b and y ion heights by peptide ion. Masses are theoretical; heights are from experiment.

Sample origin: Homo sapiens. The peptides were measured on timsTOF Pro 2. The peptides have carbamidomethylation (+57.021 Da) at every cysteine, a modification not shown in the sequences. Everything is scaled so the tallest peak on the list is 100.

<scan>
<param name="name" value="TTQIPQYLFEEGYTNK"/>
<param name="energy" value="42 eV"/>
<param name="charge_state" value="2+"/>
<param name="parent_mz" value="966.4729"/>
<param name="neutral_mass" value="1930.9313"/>
<mzs>331.161 362.203 444.245 525.267 582.288 669.357 711.331 840.373 945.504 987.442 1092.572 1100.526 1263.589 1350.658 1488.701 1601.785</mzs>
<intensities>100.0 33.6 98.1 22.4 47.7 25.2 38.3 34.6 9.3 30.8 35.5 60.7 35.5 10.3 45.8 9.3</intensities>
<ann>"b3" "y3" "b4" "y4" "y5" "b6" "y6" "y7" "b8" "y8" "b9" "y9" "y10" "b11" "y12" "y13"</ann>
</scan>

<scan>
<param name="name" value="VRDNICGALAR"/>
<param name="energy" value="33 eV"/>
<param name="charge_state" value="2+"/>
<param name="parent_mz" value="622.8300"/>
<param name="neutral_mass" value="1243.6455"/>
<mzs>256.177 359.240 598.331 647.329 760.413 815.383 874.456 886.420 989.483 999.504 1070.541</mzs>
<intensities>33.7 70.0 33.7 30.0 32.5 30.0 16.2 15.0 48.8 53.8 100.0</intensities>
<ann>"b2" "y3" "b5" "y6" "y7" "b7" "y8" "b8" "y9" "b9" "b10"</ann>
</scan>

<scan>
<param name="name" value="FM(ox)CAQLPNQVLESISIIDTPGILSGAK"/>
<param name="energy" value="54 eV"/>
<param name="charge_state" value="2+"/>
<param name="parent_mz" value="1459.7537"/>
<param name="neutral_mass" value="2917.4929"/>
<mzs>475.287 654.237 742.446 1071.604 1205.544</mzs>
<intensities>100.0 44.3 35.2 27.3 12.5</intensities>
<ann>"y5" "b5" "y8" "y11" "b10"</ann>
</scan>

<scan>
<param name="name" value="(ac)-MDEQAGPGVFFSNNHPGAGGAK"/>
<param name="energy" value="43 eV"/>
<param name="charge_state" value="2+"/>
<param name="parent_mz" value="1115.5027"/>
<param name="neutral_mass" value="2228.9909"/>
<mzs>418.128 460.251 546.186 557.304 674.245 828.319 922.449 927.388 1009.481 1156.549 1303.618 1556.760 1673.701</mzs>
<intensities>46.7 100.0 48.9 48.9 66.7 93.3 22.2 22.2 73.3 84.4 84.4 22.2 53.3</intensities>
<ann>"b3" "y6" "b4" "y7" "b6" "b8" "y10" "b9" "y11" "y12" "y13" "y16" "b15"</ann>
</scan>

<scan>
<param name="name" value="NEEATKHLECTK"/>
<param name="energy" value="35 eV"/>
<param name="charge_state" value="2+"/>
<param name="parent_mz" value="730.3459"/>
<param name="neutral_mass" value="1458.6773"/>
<mzs>244.093 408.191 444.173 545.220 787.377 1016.519 1052.501 1216.599</mzs>
<intensities>100.0 43.8 25.0 20.8 100.0 22.9 56.2 64.6</intensities>
<ann>"b2" "y3" "b4" "b5" "y6" "y8" "b9" "y10"</ann>
</scan>

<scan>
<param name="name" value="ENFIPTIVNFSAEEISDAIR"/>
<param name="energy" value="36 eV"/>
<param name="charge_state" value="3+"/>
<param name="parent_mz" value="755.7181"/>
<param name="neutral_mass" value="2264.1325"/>
<mzs>244.093 288.203 359.240 391.161 402.217 466.738 474.267 504.245 561.299 674.383 702.346 803.426 815.430 881.455 914.498 932.468 1003.505 1028.541 1090.537 1237.606 1351.649 1450.717</mzs>
<intensities>7.9 84.2 36.0 89.2 51.8 61.9 31.7 33.8 71.9 100.0 25.2 36.0 9.4 33.1 7.9 43.9 35.3 37.4 51.1 15.8 7.9 23.7</intensities>
<ann>"b2" "y2" "y3" "b3" "y7 2+" "y8 2+" "y4" "b4" "y5" "y6" "b6" "y7" "b7" "y16 2+" "b8" "y8" "y9" "b9" "y10" "y11" "y12" "y13"</ann>
</scan>